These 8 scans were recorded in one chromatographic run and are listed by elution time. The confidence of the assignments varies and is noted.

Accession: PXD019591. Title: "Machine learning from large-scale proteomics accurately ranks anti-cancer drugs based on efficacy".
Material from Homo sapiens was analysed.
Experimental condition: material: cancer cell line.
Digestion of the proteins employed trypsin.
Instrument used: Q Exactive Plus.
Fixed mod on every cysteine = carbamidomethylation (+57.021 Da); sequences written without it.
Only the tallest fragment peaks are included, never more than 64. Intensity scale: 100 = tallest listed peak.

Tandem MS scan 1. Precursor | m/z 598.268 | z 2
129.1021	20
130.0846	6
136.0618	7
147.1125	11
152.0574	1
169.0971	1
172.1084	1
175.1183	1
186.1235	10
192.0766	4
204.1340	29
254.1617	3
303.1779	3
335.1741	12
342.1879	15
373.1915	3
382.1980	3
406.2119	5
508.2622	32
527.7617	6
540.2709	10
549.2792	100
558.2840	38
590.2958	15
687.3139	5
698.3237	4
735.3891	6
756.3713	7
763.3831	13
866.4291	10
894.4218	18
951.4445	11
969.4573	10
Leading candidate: AGGRPS[+79.9663]PSAMGK - confident
Explained intensity: 74%
Order not shown by the fragments: A1-R4, P5-S6, P7-S8
Assigned peaks:
129.1021	20	y1-18
130.0846	6	y1-17
136.0618	7	n/a
147.1125	11	y1
152.0574	1	n/a
169.0971	1	n/a
172.1084	1	n/a
175.1183	1	n/a
186.1235	10	y2-18
192.0766	4	n/a
204.1340	29	y2
254.1617	3	int RP
303.1779	3	n/a
335.1741	12	y3
342.1879	15	b4
373.1915	3	n/a
382.1980	3	b9-98^2
406.2119	5	y4
508.2622	32	b6-98
527.7617	6	n/a
540.2709	10	n/a
549.2792	100	parent-98^2
558.2840	38	n/a
590.2958	15	y6
687.3139	5	n/a
698.3237	4	n/a
735.3891	6	n/a
756.3713	7	y8-98
763.3831	13	b9-98
866.4291	10	n/a
894.4218	18	b10-98
951.4445	11	b11-98
969.4573	10	n/a

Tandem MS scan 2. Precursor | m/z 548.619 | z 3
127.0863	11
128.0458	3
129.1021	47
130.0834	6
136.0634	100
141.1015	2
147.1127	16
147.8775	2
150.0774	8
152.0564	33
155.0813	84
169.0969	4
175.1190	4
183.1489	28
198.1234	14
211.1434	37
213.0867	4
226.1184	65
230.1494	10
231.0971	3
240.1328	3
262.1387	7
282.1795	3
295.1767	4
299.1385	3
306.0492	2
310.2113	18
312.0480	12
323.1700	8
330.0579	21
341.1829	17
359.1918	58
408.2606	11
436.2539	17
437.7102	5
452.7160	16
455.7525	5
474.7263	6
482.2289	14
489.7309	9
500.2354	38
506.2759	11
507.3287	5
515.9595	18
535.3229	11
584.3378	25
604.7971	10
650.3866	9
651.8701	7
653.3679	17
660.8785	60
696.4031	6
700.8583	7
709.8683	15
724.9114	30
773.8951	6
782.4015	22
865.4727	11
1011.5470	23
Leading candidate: PGAPLVTKES[+79.9663]PKPDK - confident
Explained intensity: 68%
Order not shown by the fragments: T7-S10, P11-K12
Assigned peaks:
127.0863	11	a2
128.0458	3	n/a
129.1021	47	y1-18
130.0834	6	n/a
136.0634	100	n/a
141.1015	2	int AP-28
147.1127	16	y1
147.8775	2	n/a
150.0774	8	n/a
152.0564	33	n/a
155.0813	84	b2
169.0969	4	int AP
175.1190	4	n/a
183.1489	28	int PL-28
198.1234	14	a3
211.1434	37	int PL
213.0867	4	int PD
226.1184	65	b3
230.1494	10	int TK
231.0971	3	n/a
240.1328	3	n/a
262.1387	7	y2
282.1795	3	int APL
295.1767	4	a4
299.1385	3	n/a
306.0492	2	n/a
310.2113	18	int PLV
312.0480	12	n/a
323.1700	8	b4
330.0579	21	n/a
341.1829	17	y3-18
359.1918	58	y3
408.2606	11	a5
436.2539	17	b5
437.7102	5	n/a
452.7160	16	n/a
455.7525	5	y8-98^2
474.7263	6	n/a
482.2289	14	n/a
489.7309	9	n/a
500.2354	38	n/a
506.2759	11	y9-98^2
507.3287	5	a6
515.9595	18	parent-98^3
535.3229	11	b6
584.3378	25	y5
604.7971	10	y10^2
650.3866	9	n/a
651.8701	7	n/a
653.3679	17	n/a
660.8785	60	y12-98^2
696.4031	6	y13-98^2
700.8583	7	y12-18^2
709.8683	15	y12^2
724.9114	30	y14-98^2
773.8951	6	y14^2
782.4015	22	y7-98
865.4727	11	n/a
1011.5470	23	y9-98

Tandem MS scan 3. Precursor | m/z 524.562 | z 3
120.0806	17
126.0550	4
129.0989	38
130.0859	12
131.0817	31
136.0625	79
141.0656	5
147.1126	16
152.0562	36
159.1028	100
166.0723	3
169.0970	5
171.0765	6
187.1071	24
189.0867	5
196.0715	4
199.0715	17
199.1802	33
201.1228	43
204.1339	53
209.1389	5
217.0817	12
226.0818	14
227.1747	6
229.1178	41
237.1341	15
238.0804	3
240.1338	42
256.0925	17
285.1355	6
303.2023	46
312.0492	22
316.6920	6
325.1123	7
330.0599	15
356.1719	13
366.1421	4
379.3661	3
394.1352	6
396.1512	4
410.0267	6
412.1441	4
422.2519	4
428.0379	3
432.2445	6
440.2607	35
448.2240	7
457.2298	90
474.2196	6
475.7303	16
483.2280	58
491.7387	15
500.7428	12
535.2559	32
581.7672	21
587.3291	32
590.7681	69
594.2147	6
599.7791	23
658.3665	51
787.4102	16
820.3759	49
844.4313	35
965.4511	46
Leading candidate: ASVESSS[+79.9663]GEAFHVGK - fairly confident; or ASVESS[+79.9663]SGEAFHVGK - doubtful
These differ only in where the modification sits.
Explained intensity: 37%
Order not shown by the fragments: A1-S5, S6-S7
Assigned peaks, assuming the first:
120.0806	17	Imm-F
126.0550	4	n/a
129.0989	38	n/a
130.0859	12	y1-17
131.0817	31	a2
136.0625	79	n/a
141.0656	5	b2-18
147.1126	16	y1
152.0562	36	n/a
159.1028	100	n/a
166.0723	3	n/a
169.0970	5	n/a
171.0765	6	n/a
187.1071	24	y2-17
189.0867	5	n/a
196.0715	4	n/a
199.0715	17	n/a
199.1802	33	n/a
201.1228	43	n/a
204.1339	53	y2
209.1389	5	n/a
217.0817	12	n/a
226.0818	14	n/a
227.1747	6	n/a
229.1178	41	n/a
237.1341	15	n/a
238.0804	3	n/a
240.1338	42	b3-18
256.0925	17	n/a
285.1355	6	n/a
303.2023	46	y3
312.0492	22	n/a
316.6920	6	n/a
325.1123	7	n/a
330.0599	15	n/a
356.1719	13	int AFH
366.1421	4	n/a
379.3661	3	n/a
394.1352	6	n/a
396.1512	4	n/a
410.0267	6	n/a
412.1441	4	n/a
422.2519	4	y4-18
428.0379	3	n/a
432.2445	6	n/a
440.2607	35	y4
448.2240	7	n/a
457.2298	90	y9-98^2
474.2196	6	b5
475.7303	16	n/a
483.2280	58	n/a
491.7387	15	n/a
500.7428	12	y10-98^2
535.2559	32	n/a
581.7672	21	n/a
587.3291	32	y5
590.7681	69	n/a
594.2147	6	n/a
599.7791	23	n/a
658.3665	51	y6
787.4102	16	y7
820.3759	49	n/a
844.4313	35	y8
965.4511	46	n/a

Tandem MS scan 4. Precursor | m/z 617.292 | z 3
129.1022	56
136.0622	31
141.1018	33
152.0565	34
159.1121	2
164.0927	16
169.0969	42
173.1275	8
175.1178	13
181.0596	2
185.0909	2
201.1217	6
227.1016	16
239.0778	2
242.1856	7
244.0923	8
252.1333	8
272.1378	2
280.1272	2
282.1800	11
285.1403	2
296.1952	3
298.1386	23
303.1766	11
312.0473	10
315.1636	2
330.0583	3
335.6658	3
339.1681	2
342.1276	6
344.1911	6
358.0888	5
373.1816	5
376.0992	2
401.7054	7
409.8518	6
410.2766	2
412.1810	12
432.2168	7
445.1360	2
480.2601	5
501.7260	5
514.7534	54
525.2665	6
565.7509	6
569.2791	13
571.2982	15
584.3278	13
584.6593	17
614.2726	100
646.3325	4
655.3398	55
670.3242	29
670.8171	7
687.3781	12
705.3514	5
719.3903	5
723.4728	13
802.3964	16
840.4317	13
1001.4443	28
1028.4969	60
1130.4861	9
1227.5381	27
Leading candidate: not identified

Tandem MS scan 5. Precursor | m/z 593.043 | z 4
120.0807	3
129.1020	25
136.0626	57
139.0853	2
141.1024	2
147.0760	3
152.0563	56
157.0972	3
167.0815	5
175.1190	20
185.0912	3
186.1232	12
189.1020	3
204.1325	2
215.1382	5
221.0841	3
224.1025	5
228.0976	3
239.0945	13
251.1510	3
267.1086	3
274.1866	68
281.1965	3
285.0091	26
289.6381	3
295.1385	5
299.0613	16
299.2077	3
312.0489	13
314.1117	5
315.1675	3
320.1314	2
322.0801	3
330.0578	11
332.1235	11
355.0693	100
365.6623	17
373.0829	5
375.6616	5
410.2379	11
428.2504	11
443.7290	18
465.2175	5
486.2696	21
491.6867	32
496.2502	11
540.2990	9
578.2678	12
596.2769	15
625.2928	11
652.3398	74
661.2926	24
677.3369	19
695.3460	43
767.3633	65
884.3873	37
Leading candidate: SSALHEAAPSQLEGKLPS[+79.9663]PDVR - fairly confident
Explained intensity: 32%
Order not shown by the fragments: S1-H5, P9-L16, P17-S18, P19-D20
Assigned peaks:
120.0807	3	n/a
129.1020	25	n/a
136.0626	57	n/a
139.0853	2	n/a
141.1024	2	n/a
147.0760	3	a2
152.0563	56	n/a
157.0972	3	n/a
167.0815	5	n/a
175.1190	20	y1
185.0912	3	n/a
186.1232	12	n/a
189.1020	3	n/a
204.1325	2	n/a
215.1382	5	n/a
221.0841	3	n/a
224.1025	5	n/a
228.0976	3	b3-18
239.0945	13	n/a
251.1510	3	n/a
267.1086	3	n/a
274.1866	68	y2
281.1965	3	n/a
285.0091	26	n/a
289.6381	3	n/a
295.1385	5	n/a
299.0613	16	n/a
299.2077	3	int GKL
312.0489	13	n/a
314.1117	5	n/a
315.1675	3	int EGK
320.1314	2	n/a
322.0801	3	n/a
330.0578	11	n/a
332.1235	11	n/a
355.0693	100	n/a
365.6623	17	n/a
373.0829	5	n/a
375.6616	5	y6^2
410.2379	11	n/a
428.2504	11	int LEGK
443.7290	18	n/a
465.2175	5	n/a
486.2696	21	y4
491.6867	32	n/a
496.2502	11	b5
540.2990	9	y10-98^2
578.2678	12	n/a
596.2769	15	n/a
625.2928	11	b6
652.3398	74	y6-98
661.2926	24	n/a
677.3369	19	n/a
695.3460	43	n/a
767.3633	65	b8
884.3873	37	n/a

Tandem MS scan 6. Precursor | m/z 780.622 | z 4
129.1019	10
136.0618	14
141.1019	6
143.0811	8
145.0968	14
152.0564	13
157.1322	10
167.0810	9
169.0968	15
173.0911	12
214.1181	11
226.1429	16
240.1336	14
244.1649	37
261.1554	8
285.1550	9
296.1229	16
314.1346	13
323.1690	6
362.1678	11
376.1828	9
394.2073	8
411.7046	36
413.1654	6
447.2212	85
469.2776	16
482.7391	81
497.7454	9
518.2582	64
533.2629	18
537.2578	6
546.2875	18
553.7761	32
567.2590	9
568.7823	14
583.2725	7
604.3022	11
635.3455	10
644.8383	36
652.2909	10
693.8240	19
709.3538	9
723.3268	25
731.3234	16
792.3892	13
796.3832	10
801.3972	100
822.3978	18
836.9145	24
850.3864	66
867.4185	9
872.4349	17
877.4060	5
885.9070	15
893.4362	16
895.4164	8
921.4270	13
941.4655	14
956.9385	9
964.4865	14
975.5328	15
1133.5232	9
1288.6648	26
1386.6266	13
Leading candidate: TAPAAPAEDAVAAAAAAPSEPSEPSRPS[+79.9663]PQPK - fairly confident; or TAPAAPAEDAVAAAAAAPSEPSEPS[+79.9663]RPSPQPK - doubtful
These differ only in where the modification sits.
Explained intensity: 51%
Order not shown by the fragments: T1-A2, P3-E8, D9-A10, V11-A14, P18-E20, P21-E23, P24-S28, P29-Q30, P31-K32
Assigned peaks, assuming the first:
129.1019	10	y1-18
136.0618	14	n/a
141.1019	6	int AP-28
143.0811	8	int AA
145.0968	14	a2
152.0564	13	n/a
157.1322	10	n/a
167.0810	9	n/a
169.0968	15	int AP
173.0911	12	b2
214.1181	11	int AAA
226.1429	16	n/a
240.1336	14	int APA
244.1649	37	y2
261.1554	8	n/a
285.1550	9	int AAAA
296.1229	16	int PSE-18
314.1346	13	int PSE
323.1690	6	b4-18
362.1678	11	n/a
376.1828	9	n/a
394.2073	8	b5-18
411.7046	36	n/a
413.1654	6	int PAED
447.2212	85	n/a
469.2776	16	y4
482.7391	81	n/a
497.7454	9	n/a
518.2582	64	n/a
533.2629	18	n/a
537.2578	6	y9^2
546.2875	18	n/a
553.7761	32	n/a
567.2590	9	y15^3
568.7823	14	n/a
583.2725	7	int PAEDAV
604.3022	11	n/a
635.3455	10	y6-98
644.8383	36	y12-98^2
652.2909	10	n/a
693.8240	19	y12^2
709.3538	9	b8
723.3268	25	n/a
731.3234	16	n/a
792.3892	13	n/a
796.3832	10	n/a
801.3972	100	y15-98^2
822.3978	18	n/a
836.9145	24	y16-98^2
850.3864	66	y15^2
867.4185	9	a10
872.4349	17	y17-98^2
877.4060	5	b10-18
885.9070	15	y16^2
893.4362	16	n/a
895.4164	8	b10
921.4270	13	y17^2
941.4655	14	n/a
956.9385	9	y18^2
964.4865	14	n/a
975.5328	15	y9-98
1133.5232	9	n/a
1288.6648	26	y12-98
1386.6266	13	y12

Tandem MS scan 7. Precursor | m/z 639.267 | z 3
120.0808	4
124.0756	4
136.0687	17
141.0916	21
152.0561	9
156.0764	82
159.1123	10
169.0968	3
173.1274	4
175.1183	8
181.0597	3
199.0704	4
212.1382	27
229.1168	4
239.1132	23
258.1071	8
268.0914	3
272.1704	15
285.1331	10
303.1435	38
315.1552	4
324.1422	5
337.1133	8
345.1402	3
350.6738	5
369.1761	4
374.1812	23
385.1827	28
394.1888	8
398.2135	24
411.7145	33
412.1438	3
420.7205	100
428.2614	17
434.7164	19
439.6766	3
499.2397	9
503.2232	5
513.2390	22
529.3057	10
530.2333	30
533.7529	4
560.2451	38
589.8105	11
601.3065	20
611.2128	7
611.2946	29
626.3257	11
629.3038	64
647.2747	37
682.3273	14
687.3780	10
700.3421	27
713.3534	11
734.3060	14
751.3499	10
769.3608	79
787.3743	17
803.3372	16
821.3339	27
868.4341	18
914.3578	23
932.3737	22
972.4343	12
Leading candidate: HTFSGVAS[+79.9663]VESSSGEAFH - leaning; or HTFSGVASVES[+79.9663]SSGEAFH - doubtful
These differ only in where the modification sits.
Assigned peaks, assuming the first:
120.0808	4	Imm-F
124.0756	4	n/a
136.0687	17	n/a
141.0916	21	n/a
152.0561	9	n/a
156.0764	82	y1
159.1123	10	n/a
169.0968	3	n/a
173.1274	4	n/a
175.1183	8	n/a
181.0597	3	n/a
199.0704	4	n/a
212.1382	27	n/a
229.1168	4	int VE
239.1132	23	b2
258.1071	8	int GEA
268.0914	3	n/a
272.1704	15	n/a
285.1331	10	y2-18
303.1435	38	y2
315.1552	4	b6^2
324.1422	5	y6^2
337.1133	8	n/a
345.1402	3	int SGEA
350.6738	5	b7^2
369.1761	4	n/a
374.1812	23	y3
385.1827	28	b8-98^2
394.1888	8	n/a
398.2135	24	n/a
411.7145	33	n/a
412.1438	3	n/a
420.7205	100	n/a
428.2614	17	n/a
434.7164	19	b9-98^2
439.6766	3	n/a
499.2397	9	b10-98^2
503.2232	5	y4
513.2390	22	n/a
529.3057	10	n/a
530.2333	30	b5
533.7529	4	n/a
560.2451	38	y5
589.8105	11	n/a
601.3065	20	a6
611.2128	7	n/a
611.2946	29	b6-18
626.3257	11	n/a
629.3038	64	b6
647.2747	37	y6
682.3273	14	b7-18
687.3780	10	n/a
700.3421	27	b7
713.3534	11	n/a
734.3060	14	y7
751.3499	10	n/a
769.3608	79	b8-98
787.3743	17	n/a
803.3372	16	y8-18
821.3339	27	y8
868.4341	18	b9-98
914.3578	23	n/a
932.3737	22	y9-18
972.4343	12	n/a

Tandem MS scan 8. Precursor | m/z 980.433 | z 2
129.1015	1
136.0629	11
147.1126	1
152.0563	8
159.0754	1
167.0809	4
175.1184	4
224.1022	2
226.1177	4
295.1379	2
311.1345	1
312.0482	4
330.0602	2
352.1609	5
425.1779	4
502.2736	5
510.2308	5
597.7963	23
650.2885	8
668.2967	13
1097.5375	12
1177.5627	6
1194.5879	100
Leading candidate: SAGTGS[+79.9663]PQPPSFTYAQQR - leaning; or SAGT[+79.9663]GSPQPPSFTYAQQR - doubtful
These differ only in where the modification sits.
Assigned peaks, assuming the first:
129.1015	1	n/a
136.0629	11	n/a
147.1126	1	n/a
152.0563	8	n/a
159.0754	1	b2
167.0809	4	n/a
175.1184	4	y1
224.1022	2	n/a
226.1177	4	int PQ
295.1379	2	n/a
311.1345	1	n/a
312.0482	4	n/a
330.0602	2	n/a
352.1609	5	n/a
425.1779	4	n/a
502.2736	5	y4
510.2308	5	n/a
597.7963	23	y10^2
650.2885	8	n/a
668.2967	13	b8-98
1097.5375	12	y9
1177.5627	6	y10-17
1194.5879	100	y10